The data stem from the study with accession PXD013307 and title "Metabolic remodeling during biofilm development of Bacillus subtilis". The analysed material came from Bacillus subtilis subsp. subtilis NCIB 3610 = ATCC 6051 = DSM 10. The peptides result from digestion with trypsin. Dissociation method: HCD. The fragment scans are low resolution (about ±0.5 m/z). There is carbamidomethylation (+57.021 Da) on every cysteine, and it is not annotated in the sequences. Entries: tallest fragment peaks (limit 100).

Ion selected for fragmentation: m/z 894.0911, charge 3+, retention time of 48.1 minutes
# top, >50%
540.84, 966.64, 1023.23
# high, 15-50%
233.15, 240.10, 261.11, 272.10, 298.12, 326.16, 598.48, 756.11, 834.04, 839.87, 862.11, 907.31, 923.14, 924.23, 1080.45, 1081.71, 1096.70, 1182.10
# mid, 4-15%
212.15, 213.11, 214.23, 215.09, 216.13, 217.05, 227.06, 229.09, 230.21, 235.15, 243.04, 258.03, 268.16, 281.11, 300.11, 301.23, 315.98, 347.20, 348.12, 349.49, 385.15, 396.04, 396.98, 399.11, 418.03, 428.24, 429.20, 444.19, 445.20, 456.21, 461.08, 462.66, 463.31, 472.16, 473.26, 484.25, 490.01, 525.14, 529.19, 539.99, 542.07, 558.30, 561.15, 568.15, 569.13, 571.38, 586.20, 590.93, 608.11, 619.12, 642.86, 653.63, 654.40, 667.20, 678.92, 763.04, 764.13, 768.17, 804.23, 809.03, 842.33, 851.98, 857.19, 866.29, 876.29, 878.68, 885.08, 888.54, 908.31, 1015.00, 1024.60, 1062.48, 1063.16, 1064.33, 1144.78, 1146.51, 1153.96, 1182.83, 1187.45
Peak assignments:
y2: 272.10
y3: 428.24
y8^2+: 462.66
y10: 1080.45
y10^2+: 540.84
y13^2+: 756.11
y16^2+: 923.14
y17^2+: 966.64
y19^2+: 1096.70
y21^2+: 1182.10
y23^3+: 839.87
b2: 261.11
b12^2+: 678.92
b16^2+: 878.68
y4-NH3: 525.14
y10-H2O: 1062.48
b2-H2O: 243.04
b3-H2O: 300.11
b5-NH3: 472.16
b6-NH3: 619.12
b9-NH3: 876.29
b17^2+ or y8-NH3: 907.31
y18^2+ or y9: 1023.23
First choice: YPGGNFLSGYNWEDGVGPVENRPR
Est. probability: 0.99
Runners-up: n/a
Modifications: none
Chemical formula: C120H170N34O37
Intensity explained: 42%
Bonds covered: 12 of 23
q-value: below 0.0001
Species: Bacillus subtilis
Observed mass: 2679.251 Da